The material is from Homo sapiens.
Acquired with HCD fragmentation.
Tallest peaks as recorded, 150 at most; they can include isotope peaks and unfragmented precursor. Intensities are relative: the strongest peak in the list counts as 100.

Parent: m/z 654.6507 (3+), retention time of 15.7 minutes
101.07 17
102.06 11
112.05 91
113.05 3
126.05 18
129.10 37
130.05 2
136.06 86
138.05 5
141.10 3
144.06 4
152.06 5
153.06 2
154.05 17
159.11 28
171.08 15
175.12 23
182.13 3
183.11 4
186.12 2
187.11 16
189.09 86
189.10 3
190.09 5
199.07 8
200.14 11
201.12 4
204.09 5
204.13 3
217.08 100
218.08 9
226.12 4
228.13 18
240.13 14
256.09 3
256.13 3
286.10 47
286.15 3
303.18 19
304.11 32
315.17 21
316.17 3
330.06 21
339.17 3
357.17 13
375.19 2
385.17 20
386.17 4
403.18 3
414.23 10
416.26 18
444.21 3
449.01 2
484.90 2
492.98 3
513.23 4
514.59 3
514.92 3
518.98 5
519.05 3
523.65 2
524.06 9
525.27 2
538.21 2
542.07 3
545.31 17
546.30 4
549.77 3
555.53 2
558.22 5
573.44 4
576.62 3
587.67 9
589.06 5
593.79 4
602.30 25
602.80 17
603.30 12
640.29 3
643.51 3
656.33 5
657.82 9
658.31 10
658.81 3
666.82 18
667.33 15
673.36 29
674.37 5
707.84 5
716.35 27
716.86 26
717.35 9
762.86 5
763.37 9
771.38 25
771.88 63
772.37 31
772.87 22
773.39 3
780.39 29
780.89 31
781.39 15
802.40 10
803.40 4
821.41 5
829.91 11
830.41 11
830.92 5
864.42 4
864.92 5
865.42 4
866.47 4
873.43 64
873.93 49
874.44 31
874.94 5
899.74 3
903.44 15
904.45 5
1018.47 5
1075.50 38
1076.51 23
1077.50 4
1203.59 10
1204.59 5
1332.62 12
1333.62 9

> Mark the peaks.
y(1) +R 175.12, y(2) +Q 303.18, y(3) +I 416.26, y(4) +E 545.31, y(5) +Q 673.36, y(6) +E 802.40, y(7) +T 903.44, y(8) +D 1018.47, y(9) +G 1075.50, y(10) +K 1203.59, y(10)++ 602.30, y(11) +E 1332.62, y(11)++ 666.82, y(12)++ +V 716.35, y(13)++ +Q 780.39, y(14)++ +V 829.91, y(15)++ +S 873.43, b(2) +SE 217.08, b(3) +S 304.11, b(4) +V 403.18, y(2)-NH3 286.15, y(5)-NH3 656.33, y(10)-NH3++ 593.79, y(11)-H2O++ 657.82, y(11)-NH3++ 658.31, y(12)-NH3++ 707.84, y(13)-H2O++ 771.38, y(13)-NH3++ 771.88, y(14)-NH3++ 821.41, y(15)-H2O++ 864.42, y(15)-NH3++ 864.92, b(2)-H2O 199.07, b(3)-H2O 286.10, b(4)-H2O 385.17, b(5)-H2O 513.23, a(2) 189.09, a(4) 375.19, internal SV-CO 159.11, internal KG 186.12, internal SV 187.11, internal VQ-CO 200.14, internal VQ 228.13, internal SVQ 315.17, internal QVE-H2O 339.17, internal QVE 357.17, internal SVQV 414.23, internal ESVQ 444.21, immonium Q 101.07, immonium E 102.06, a(2) M+1 190.09, b(2) M+1 218.08, internal SVQ M+1 316.17, b(4)-H2O M+1 386.17, y(10)++ M+1 602.80, y(10)++ M+2 603.30, y(11)-NH3++ M+1 658.81, y(11)++ M+1 667.33, y(5) M+1 674.37, y(12)++ M+1 716.86, y(12)++ M+2 717.35, y(13)-NH3++ M+1 772.37, y(13)-NH3++ M+2 772.87, y(13)++ M+1 780.89, y(13)++ M+2 781.39, y(6) M+1 803.40, y(14)++ M+1 830.41, y(14)++ M+2 830.92, y(15)++ M+1 873.93, y(15)++ M+2 874.44, y(15)++ M+3 874.94, y(7) M+1 904.45, y(9) M+1 1076.51, y(10) M+1 1204.59, y(11) M+1 1333.62

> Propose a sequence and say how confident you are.
SESVQVEKGDTEQEIQR
Match confidence: 99%

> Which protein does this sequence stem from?
Periplakin (PPL, O60437), residues 1502 to 1518.

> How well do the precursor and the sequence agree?
Theoretical m/z 654.6519; mass error -1.8 ppm.